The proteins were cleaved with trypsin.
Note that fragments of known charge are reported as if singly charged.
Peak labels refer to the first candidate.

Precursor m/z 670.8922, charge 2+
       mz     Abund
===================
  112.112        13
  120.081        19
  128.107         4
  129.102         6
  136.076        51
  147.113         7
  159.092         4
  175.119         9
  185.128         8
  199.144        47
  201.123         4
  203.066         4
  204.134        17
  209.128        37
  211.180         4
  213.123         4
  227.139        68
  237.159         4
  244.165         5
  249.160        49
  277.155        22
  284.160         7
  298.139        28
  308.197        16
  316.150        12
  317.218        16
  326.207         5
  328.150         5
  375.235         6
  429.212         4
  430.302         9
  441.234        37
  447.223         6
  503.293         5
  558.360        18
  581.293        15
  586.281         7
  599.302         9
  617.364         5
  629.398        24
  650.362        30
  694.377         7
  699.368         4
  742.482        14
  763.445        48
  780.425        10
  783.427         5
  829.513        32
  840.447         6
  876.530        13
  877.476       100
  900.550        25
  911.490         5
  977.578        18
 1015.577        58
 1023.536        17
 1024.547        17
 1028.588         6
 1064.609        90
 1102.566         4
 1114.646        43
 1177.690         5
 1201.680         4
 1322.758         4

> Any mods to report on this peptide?
Reportable modification: yes; an acetaldehyde adduct on the N-terminus.

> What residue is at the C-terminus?
The residue is lysine (K).

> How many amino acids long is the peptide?
A total of 14 residues.

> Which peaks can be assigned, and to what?
ion	m/z
a1	112.112
y1-H2O	129.102
y1	147.113
int LA	185.128
a2	199.144
int SL	201.123
y2	204.134
b2-H2O	209.128
b2	227.139
b3-H2O	308.197
y3	317.218
b3	326.207
y4	430.302
b4	441.234
y6	558.360
b6-H2O	581.293
b6	599.302
y7	629.398
b7-H2O	694.377
y8	742.482
b8	783.427
y9	829.513
b9	840.447
y10	900.550
b10	911.490
y11	1015.577
y12	1114.646
y13	1201.680

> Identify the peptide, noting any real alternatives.
1. (+26)-ISVDASLAGAIIGK (prob. 0.85)